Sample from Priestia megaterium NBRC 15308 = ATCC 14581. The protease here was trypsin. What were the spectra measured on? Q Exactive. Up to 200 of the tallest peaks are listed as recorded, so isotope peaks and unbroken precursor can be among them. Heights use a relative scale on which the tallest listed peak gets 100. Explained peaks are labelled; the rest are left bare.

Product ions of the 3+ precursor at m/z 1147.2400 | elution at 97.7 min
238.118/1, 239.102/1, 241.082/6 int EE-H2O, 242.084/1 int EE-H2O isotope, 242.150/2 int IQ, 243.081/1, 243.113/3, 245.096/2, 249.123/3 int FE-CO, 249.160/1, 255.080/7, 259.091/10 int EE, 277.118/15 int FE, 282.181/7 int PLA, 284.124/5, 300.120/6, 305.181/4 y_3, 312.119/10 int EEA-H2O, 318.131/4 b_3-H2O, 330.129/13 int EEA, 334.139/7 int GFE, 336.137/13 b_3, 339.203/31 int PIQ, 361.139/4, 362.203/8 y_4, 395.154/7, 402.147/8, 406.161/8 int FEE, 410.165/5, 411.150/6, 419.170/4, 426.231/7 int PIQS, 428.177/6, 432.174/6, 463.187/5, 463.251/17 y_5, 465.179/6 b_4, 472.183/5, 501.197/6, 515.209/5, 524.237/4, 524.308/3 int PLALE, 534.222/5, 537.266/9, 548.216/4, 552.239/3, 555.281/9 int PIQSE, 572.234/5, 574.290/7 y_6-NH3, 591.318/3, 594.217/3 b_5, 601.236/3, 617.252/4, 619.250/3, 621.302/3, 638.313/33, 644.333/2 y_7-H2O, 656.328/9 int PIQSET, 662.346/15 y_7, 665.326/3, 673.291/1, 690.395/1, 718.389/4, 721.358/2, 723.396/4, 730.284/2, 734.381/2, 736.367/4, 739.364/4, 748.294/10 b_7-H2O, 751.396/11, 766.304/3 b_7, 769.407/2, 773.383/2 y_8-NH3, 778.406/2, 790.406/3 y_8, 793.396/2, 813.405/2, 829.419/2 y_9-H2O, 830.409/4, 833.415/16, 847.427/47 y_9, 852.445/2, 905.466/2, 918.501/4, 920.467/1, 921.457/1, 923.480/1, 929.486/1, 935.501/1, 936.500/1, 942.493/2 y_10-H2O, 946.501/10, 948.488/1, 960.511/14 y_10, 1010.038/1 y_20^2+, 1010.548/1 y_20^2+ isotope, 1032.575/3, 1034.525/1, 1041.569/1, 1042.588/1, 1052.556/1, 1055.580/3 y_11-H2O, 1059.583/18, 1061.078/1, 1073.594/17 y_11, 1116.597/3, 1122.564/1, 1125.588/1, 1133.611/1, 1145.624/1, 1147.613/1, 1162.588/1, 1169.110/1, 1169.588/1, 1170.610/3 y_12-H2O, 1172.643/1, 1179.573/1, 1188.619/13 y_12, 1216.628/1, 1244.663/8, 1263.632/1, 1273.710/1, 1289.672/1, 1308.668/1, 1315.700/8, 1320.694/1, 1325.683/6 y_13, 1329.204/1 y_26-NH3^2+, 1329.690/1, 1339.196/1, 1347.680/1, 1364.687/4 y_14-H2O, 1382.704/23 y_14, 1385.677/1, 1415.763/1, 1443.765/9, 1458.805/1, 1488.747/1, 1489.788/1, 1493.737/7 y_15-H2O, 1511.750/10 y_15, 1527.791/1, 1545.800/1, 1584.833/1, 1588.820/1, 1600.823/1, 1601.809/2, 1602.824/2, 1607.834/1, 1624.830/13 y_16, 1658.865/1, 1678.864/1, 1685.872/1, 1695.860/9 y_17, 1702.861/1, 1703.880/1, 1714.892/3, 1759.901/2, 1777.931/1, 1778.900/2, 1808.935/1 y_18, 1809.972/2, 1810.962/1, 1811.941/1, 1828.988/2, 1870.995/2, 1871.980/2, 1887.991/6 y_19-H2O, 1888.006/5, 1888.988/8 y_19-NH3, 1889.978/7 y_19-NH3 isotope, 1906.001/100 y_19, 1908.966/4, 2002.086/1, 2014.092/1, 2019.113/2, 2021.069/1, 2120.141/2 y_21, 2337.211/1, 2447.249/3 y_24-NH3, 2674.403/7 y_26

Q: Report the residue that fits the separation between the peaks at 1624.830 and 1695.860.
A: The gap comes to 71.030. The residue that fits is alanine (A), residue mass 71.037.

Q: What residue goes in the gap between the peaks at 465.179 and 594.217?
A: The distance between the peaks is 129.038, which fits the residue mass of glutamate (E), 129.043.

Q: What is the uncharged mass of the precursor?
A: Mass (neutral) 3438.698 Da, computed as (m/z − 1.00728) × 3.

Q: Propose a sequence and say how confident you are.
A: MGFEEATPIQSETIPLALEGHDLIGQAQTGTGK
P(correct): 0.99

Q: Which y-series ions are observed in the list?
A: y3, y4, y5, y7, y8, y9, y10, y11, y12, y13, y14, y15, y16, y17, y18, y19, y20, y21 and y26.

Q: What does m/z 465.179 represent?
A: The ion observed at m/z 465.179 is b_4. It represents the first 4 residues (MGFE), charge 1+.

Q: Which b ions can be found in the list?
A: b3, b4, b5 and b7.

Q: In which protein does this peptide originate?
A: DEAD-box ATP-dependent RNA helicase CshA (cshA, A0A0B6AW52), residues 20 to 52.